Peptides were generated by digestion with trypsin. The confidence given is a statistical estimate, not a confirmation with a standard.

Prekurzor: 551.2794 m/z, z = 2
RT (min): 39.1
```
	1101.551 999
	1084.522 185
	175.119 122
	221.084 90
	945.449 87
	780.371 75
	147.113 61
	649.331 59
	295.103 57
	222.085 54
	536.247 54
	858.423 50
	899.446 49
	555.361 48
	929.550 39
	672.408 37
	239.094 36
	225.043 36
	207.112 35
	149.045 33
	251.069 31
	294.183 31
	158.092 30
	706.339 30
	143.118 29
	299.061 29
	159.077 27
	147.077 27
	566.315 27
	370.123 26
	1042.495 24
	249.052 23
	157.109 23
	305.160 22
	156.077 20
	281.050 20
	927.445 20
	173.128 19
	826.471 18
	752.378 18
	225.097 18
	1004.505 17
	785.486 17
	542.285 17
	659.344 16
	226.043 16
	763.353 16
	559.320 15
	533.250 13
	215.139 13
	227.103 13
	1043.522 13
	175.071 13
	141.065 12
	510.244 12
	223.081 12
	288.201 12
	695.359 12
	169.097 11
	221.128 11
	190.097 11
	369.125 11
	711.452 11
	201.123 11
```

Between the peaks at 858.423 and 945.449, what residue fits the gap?
Gap of 87.026 observed, consistent with residue mass 87.032 for serine (S).

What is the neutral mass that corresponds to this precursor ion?
That works out to 1100.544 Da: (m/z − 1.00728) × 2.

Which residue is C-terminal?
Arginine, written R.

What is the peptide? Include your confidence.
RSYEIMFR
Confidence in the match: 0.99

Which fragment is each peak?
y1-H2O 157.109, y1-NH3 158.092, y1 175.119, y2-NH3 305.160, b4 536.247, y4 566.315, b5 649.331, y5 695.359, a6 752.378, b6-NH3 763.353, b6 780.371, y6 858.423, a7 899.446, b7 927.445, y7 945.449, parent 1101.551

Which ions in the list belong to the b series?
b4, b5, b6 and b7.

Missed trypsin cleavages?
1 left uncut: after R1.

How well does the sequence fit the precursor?
Theory gives m/z 551.2791; the error is then +0.5 ppm.